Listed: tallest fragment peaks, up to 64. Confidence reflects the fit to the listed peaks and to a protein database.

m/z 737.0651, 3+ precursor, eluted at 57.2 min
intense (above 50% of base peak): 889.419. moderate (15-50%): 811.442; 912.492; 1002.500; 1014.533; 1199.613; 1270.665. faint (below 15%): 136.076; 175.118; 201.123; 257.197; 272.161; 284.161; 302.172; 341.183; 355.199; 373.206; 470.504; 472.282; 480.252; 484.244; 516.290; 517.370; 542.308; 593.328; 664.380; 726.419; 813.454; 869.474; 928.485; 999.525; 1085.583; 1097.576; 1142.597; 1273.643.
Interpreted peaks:
y1	175.118
y5	516.290
y7	726.419
y8	813.454
y9	928.485
y10	999.525
b8	869.474
b10	1097.576
y7-NH3++	355.199
b5-H2O++	284.161
Best match: VLDKEGNLVELADSPLAGNVR
Reliability: fairly high
Elemental formula: C95H161N27O33
Calculated monoisotopic mass: 2208.1750 Da
Mass error: -0.7 ppm
Organism: Chlamydomonas reinhardtii
Stretches of unproven order: V1-L8, V9-E10, P15-L16, A17-V20

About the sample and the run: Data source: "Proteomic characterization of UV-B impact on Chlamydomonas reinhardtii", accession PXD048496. The sample under study is from Chlamydomonas reinhardtii. Experimental condition: material: cells, membrane-enriched pellet; treatment: UV-B; time: 16 h; medium: High Salt Medium. Enzyme used for proteolysis: trypsin. These spectra were measured on Q Exactive HF.